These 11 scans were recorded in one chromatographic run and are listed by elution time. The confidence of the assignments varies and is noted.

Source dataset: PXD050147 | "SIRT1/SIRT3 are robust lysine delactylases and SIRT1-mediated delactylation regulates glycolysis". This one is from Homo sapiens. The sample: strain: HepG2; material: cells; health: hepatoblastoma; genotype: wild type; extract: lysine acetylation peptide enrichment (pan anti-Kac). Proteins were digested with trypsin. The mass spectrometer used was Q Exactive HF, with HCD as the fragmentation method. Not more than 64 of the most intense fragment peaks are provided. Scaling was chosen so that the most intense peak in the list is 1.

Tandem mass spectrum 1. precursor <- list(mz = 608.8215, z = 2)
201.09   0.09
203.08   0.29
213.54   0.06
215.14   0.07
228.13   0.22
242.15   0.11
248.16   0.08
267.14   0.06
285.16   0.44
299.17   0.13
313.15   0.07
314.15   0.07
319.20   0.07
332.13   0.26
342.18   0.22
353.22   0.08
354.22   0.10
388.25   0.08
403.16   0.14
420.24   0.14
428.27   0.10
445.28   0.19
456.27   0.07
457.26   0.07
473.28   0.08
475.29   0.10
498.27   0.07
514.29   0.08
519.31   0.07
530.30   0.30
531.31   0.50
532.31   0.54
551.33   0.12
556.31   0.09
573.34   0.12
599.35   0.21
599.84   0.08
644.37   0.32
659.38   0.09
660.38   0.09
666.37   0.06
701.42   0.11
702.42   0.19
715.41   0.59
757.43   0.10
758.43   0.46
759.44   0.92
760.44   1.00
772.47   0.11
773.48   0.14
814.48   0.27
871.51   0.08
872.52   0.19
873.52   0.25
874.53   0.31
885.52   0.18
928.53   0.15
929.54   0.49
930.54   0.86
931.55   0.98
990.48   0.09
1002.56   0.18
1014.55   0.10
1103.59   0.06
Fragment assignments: 715.41 y7+; 644.37 y6+; 203.08 b2+; 814.48 y8+; 332.13 b3+; 445.28 y4+; 885.52 y9+; 403.16 b4+; 573.34 y5+; 1014.55 y10+; 556.31 y5-NH3+; 388.25 y3+
Hits:
1. AMEAVAAQGK[Acetyl]AK (fairly high, 95%)

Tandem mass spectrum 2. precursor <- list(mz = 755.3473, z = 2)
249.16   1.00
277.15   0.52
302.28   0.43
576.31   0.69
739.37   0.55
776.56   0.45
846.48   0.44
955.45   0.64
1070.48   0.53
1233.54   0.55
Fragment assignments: 249.16 a2+; 576.31 y5+; 955.45 y8+; 739.37 y6+; 1233.54 y10+; 1070.48 y9+; 277.15 b2+
Hits:
1. LYYDTDYGSK[Acetyl]SR (fairly high, 90%)

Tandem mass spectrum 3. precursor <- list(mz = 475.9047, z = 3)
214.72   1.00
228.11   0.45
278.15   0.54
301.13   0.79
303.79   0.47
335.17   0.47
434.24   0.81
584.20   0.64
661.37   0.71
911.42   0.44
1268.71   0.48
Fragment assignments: 434.24 y4+; 301.13 b2+; 661.37 y6+; 278.15 y2+; 335.17 y3+
Hits:
1. YHPGYFGK[Acetyl]VGMK (fairly high, 90%)

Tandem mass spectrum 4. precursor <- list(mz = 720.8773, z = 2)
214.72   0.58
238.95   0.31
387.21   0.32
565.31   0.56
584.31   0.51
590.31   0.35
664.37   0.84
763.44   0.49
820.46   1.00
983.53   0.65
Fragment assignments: 820.46 y7+; 664.37 y5+; 983.53 y8+; 565.31 y4+; 763.44 y6+
Hits:
1. IGEGTYGVVYK[Acetyl]GR (fairly high, 90%)

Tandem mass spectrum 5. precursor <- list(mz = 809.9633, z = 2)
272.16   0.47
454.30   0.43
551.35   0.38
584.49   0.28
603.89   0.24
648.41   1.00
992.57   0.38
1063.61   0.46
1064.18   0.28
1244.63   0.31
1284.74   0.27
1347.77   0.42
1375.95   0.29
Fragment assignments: 648.41 y6+; 272.16 b2+; 1063.61 y11+; 454.30 y4+; 1347.77 y14+; 551.35 y5+; 992.57 y10+
Hits:
1. TK[Acetyl]NGIAGSSLPPPPIK (fairly high, 90%)

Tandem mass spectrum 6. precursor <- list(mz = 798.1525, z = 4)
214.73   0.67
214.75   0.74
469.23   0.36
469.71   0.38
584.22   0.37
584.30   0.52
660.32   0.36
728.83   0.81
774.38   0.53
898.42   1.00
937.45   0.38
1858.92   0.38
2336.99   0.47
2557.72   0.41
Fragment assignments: 898.42 y8+; 728.83 y13++; 774.38 b7+; 937.45 b8+; 469.23 b8++; 660.32 b12-H2O++
Hits:
1. ALSDHHIYLEGTLLK[Acetyl]PNM[Oxidation]VTPGHAC[Carbamidomethyl]TQK (low, 60%)

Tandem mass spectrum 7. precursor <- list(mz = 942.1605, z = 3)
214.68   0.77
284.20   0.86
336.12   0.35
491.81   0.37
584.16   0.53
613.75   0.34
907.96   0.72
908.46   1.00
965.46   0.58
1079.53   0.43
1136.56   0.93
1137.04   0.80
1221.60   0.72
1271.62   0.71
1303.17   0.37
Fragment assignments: 908.46 y17++ M+1; 1136.56 y21++; 284.20 b3+; 1221.60 y22++; 907.96 y17++; 965.46 y18++; 1079.53 y20++
Hits:
1. AVIVK[Acetyl]NIDDGTSDRPYSHALVAGIDR (low, 60%)

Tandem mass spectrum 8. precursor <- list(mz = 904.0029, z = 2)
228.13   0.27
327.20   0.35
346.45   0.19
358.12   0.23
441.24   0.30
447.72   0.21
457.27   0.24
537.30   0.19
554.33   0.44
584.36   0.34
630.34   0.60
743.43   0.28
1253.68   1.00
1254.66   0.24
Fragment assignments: 1253.68 y13+; 630.34 y6+; 554.33 b5+; 327.20 b3+; 441.24 b4+; 743.43 y7+; 228.13 b2+; 537.30 b5-NH3+
Hits:
1. K[Acetyl]GVNLPGAAVDLPAVSEK (medium, 80%)
2. [Acetyl]-KGVNLPGAAVDLPAVSEK (very low, 10%)
The peaks do not settle the modification site.

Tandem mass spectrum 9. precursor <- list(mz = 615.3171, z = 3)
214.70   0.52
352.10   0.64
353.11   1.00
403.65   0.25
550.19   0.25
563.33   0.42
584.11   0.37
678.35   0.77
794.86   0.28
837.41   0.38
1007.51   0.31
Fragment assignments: 678.35 y5+; 563.33 y4+; 837.41 b7+; 1007.51 y8+
Hits:
1. K[Acetyl]PLFHGDSEIDQLFR (low, 55%)
2. [Acetyl]-KPLFHGDSEIDQLFR (very low, 5%)
The peaks do not settle the modification site.

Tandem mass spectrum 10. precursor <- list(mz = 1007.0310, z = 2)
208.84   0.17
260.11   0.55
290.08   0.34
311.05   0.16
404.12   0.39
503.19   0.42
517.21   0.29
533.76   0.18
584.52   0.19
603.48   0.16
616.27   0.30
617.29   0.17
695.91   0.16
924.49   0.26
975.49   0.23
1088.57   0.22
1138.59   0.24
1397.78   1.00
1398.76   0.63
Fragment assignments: 1397.78 y12+; 260.11 b2+; 503.19 b4+; 404.12 internal C[Carbamidomethyl]EN; 290.08 internal C[Carbamidomethyl]E; 616.27 b5+; 975.49 y8+; 1088.57 y9+
Hits:
1. VC[Carbamidomethyl]ENIPIVLC[Carbamidomethyl]GNK[Acetyl]VDIK (medium, 75%)
2. VC[Carbamidomethyl]ENIPIVLC[Carbamidomethyl]GNKVDIK[Acetyl] (very low, 15%)
The peaks do not settle the modification site.

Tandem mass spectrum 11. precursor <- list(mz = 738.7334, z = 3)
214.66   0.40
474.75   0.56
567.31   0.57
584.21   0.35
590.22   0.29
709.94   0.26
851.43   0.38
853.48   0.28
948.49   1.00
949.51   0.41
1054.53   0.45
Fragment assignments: 948.49 y8+; 567.31 b6+; 474.75 y8++; 1054.53 b10+; 851.43 y7+
Hits:
1. AVGPEITK[Acetyl]TDLVPAFQNLMK (low, 55%)